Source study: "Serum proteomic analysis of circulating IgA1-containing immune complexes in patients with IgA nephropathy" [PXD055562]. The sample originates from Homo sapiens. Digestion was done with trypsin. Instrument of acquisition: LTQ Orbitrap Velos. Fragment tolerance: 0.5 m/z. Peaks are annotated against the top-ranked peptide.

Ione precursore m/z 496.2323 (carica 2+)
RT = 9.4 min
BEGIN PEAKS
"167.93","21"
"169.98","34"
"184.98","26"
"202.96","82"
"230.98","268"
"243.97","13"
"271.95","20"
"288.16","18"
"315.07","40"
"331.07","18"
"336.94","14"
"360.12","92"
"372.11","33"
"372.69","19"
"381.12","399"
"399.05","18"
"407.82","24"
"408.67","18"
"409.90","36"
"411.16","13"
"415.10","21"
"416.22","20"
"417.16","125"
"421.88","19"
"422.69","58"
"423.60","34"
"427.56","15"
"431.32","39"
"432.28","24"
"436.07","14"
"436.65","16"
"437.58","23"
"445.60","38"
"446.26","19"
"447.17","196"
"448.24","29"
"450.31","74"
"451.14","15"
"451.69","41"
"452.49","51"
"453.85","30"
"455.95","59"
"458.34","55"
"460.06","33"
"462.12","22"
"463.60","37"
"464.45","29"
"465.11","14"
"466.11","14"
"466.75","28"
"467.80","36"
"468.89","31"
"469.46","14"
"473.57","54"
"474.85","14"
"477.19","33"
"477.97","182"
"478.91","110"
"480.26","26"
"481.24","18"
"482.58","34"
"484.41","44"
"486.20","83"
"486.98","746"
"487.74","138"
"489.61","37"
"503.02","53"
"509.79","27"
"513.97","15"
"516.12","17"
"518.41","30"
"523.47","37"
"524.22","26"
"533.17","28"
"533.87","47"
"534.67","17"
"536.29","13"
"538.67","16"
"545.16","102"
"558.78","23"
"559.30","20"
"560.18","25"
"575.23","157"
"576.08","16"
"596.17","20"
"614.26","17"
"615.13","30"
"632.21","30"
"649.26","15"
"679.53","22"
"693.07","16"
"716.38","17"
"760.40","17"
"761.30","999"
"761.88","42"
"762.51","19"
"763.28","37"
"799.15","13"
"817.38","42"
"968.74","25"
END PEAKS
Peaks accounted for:
ion	m/z
y3 +GQR	360.12
y4 +S	447.17
y5 +Q	575.23
y6 +W	761.30
y6 2+	381.12
b2 +TE	230.98
b3 +W	417.16
b4 +Q	545.16
b5 +S	632.21
b7 +GQ	817.38
b5-NH3	615.13
a2	202.96
precursor-H2O 2+	486.98
y4 iso1	448.24
y5 iso1	576.08
Best hit: TEWQSGQR
How sure: 99%
Chemical formula: C41H62N14O15; Calculated monoisotopic mass: 990.4519 Da; Protein match: Apolipoprotein E (APOE, P02649); Protein's organism: Homo sapiens; Measured neutral mass: 990.450 Da; Peptide ends: one end was not made by the enzyme; Stretches of unproven order: T1-E2, G6-Q7